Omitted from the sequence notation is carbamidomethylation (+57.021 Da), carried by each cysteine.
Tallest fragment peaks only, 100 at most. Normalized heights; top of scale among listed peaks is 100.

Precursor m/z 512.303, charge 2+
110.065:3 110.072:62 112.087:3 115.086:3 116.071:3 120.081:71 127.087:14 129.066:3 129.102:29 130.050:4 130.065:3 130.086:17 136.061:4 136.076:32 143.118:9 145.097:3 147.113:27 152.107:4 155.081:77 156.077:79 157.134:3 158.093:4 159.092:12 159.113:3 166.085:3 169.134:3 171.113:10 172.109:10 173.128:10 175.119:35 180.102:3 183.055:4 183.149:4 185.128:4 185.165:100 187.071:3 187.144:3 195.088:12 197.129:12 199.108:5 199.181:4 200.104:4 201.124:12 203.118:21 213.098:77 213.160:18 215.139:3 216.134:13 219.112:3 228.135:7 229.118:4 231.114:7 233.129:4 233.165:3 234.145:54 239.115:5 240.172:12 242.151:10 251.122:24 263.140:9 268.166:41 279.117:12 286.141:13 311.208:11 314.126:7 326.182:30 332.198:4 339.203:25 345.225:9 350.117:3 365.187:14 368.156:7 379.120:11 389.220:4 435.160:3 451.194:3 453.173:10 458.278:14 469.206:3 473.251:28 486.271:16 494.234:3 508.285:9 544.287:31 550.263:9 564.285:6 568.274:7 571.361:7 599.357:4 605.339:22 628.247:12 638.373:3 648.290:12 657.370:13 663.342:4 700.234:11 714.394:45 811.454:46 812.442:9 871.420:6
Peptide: VIPGLAFLGH
Probability: 99%
PTMs: none | Chemical formula: C50H78N12O11 | Matched intensity: 47% | Bonds covered: 8 of 9 | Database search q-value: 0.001 | Termini: one end was not made by the enzyme | Order taken from the database: V1-I2
Fragment ions: {"110.072": "imm(H)", "120.081": "imm(F)", "156.077": "y1", "185.165": "a2", "195.088": "y2-18", "213.098": "y2", "213.160": "b2", "242.151": "GLA internal", "268.166": "IPG internal", "326.182": "y3", "332.198": "LAF internal", "339.203": "PGLA internal", "389.220": "GLAF internal", "473.251": "y4", "486.271": "PGLAF internal", "544.287": "y5", "599.357": "PGLAFL internal", "657.370": "y6", "714.394": "y7", "811.454": "y8"}

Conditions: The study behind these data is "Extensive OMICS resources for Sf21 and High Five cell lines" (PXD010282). The study covers Spodoptera frugiperda and Trichoplusia ni. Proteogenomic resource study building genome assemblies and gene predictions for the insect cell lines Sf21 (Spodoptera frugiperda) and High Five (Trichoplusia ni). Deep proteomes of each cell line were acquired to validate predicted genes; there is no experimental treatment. Conditions of this sample: strain: Sf21; material: cells; extract: tryptic peptides, high pH reversed-phase prefractionated; method: MaxQuant Andromeda peak list, HCD FTMS. Peptides were produced with trypsin as the protease. The peak lists were processed by MaxQuant, which moves fragments of known charge to their 1+ m/z.